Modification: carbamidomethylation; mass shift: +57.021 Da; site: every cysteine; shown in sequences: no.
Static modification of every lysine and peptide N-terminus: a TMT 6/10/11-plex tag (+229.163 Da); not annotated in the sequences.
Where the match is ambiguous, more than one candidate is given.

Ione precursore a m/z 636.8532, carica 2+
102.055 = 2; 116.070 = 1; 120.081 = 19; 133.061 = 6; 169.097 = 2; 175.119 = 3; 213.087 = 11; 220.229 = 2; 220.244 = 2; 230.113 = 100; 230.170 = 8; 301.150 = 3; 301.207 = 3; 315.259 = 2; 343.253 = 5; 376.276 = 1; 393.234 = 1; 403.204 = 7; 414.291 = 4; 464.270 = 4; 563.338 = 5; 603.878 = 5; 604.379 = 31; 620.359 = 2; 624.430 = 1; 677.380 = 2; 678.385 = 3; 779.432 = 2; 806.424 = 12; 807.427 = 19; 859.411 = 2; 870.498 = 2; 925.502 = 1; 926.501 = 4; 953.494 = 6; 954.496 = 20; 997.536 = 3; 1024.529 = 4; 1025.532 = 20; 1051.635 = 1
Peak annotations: y1 = 175.119, intact tag = 230.170, a1 = 315.259, b1 = 343.253, y3 = 403.204, b2 = 414.291, b4 = 624.430, y7 = 859.411, b6 = 870.498
Peptide call: LAPLMN(deam)NNR, probability 60%; something unlisted, probability 40%
Measured neutral mass: 1271.692 Da

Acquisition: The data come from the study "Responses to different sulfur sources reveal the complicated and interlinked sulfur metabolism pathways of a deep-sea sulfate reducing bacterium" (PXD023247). The sample analysed here came from Oceanidesulfovibrio marinus. Experimental condition: run type: fraction series; strain: CS1; material: cells. The proteins underwent trypsin digestion. Data were collected with HCD fragmentation on Q Exactive Plus.